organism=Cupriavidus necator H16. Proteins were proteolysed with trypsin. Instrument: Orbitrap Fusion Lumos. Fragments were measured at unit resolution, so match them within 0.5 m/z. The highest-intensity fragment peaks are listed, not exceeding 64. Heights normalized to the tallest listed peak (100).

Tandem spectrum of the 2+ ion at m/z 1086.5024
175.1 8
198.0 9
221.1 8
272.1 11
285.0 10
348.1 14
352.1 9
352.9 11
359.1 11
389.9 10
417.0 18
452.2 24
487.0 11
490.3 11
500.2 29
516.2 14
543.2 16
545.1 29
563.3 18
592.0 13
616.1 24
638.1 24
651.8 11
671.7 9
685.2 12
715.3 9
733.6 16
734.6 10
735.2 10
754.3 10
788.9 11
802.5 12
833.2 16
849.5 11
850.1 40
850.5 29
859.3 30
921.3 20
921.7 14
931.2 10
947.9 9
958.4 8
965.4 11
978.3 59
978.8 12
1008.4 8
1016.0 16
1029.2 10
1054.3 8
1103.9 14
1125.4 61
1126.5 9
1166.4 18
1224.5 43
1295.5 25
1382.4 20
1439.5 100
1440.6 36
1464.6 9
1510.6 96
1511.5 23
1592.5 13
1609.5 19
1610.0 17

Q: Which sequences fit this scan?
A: {"AGADTFVAGSAVFGAPDADGGYR": "99%"}

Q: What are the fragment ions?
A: 1439.5 y15, 1510.6 y16, 1125.4 y11, 978.3 y10, 1224.5 y12, 850.1 y8, 1440.6 y15 13C, 859.3 b10-H2O, 545.1 b6-H2O, 1295.5 y13, 638.1 y6, 452.2 y4, 1511.5 y16 13C, 921.3 y9, 1382.4 y14, 1609.5 y17, 563.3 b6 or y11(2+), 833.2 y8-NH3, 735.2 y7-H2O, 1126.5 y11 13C, 715.3 b8-H2O, 175.1 y1

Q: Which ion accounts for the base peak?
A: Ion: y15. m/z: 1439.5. Corresponds to the last 15 residues (GSAVFGAPDADGGYR), charge 1+.

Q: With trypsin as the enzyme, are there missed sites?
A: No missed cleavages.